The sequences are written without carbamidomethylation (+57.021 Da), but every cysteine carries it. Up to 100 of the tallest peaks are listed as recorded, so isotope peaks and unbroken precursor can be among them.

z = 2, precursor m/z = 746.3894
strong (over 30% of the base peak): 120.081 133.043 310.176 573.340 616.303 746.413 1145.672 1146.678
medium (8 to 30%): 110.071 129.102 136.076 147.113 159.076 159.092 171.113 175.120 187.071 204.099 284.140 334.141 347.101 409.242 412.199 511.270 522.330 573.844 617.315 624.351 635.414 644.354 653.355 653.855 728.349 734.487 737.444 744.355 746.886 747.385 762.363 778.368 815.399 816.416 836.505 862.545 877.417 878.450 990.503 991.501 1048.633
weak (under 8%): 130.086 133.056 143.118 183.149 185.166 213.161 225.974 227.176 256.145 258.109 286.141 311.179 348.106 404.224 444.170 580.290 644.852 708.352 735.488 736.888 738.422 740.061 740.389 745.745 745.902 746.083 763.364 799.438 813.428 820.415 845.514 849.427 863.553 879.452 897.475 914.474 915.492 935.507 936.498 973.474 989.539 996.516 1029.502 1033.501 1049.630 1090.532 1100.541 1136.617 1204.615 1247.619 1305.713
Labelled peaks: 147.113 y1, 310.176 y2, 409.242 y3, 522.330 y4, 635.414 y5, 734.487 y6, 862.545 y7, 1048.633 y8, 1145.672 y9, 573.340 y9++, 1305.713 y10, 653.355 y10++, 187.071 b2, 347.101 b3, 129.102 y1-H2O, 130.086 y1-NH3, 845.514 y7-NH3, 159.076 a2, 412.199 internal-PWQ, 444.170 internal-CPW, 511.270 internal-PWQV, 624.351 internal-PWQVL, 133.043 imm(C(cam)), 136.076 imm(Y), 159.092 imm(W), 311.179 y2 M+1, 348.106 b3 M+1, 573.844 y9++ M+1, 653.855 y10++ M+1, 735.488 y6 M+1, 863.553 y7 M+1, 1049.630 y8 M+1, 1146.678 y9 M+1
Match: GECPWQVLLVYK
Match confidence: 99%
Mods: only the fixed ones
Calculated mass: 1490.7592 Da
Precursor error: +3.4 ppm
Share of listed intensity explained: 47%
Likely co-fragmented peptide: M[Oxidation]LVGM[Oxidation]VDVIFADVAQPDQTR, 3+, precursor 746.36. Ions: 175.120 y1, 404.224 y3, 616.303 y5, 815.399 y7, 877.417 b8, 914.474 y8, 990.503 b9, 1029.502 y9, 1100.541 y10

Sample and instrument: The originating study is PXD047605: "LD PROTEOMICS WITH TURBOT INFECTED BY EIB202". Species sampled: Scophthalmus maximus. Turbot were injected intraperitoneally with PBS, live Edwardsiella piscicida EIB202, or inactivated EIB202 to test how immune stimulation changes the liver lipid droplet proteome. Liver lipid droplets were isolated 48 hours after injection and analysed by label-free quantitative proteomics. Conditions of this sample: material: liver lipid droplets; time: 48 hours post-injection; treatment: PBS injection (control). The protease here was trypsin. The spectra come from Q Exactive HF, and fragmentation was by HCD.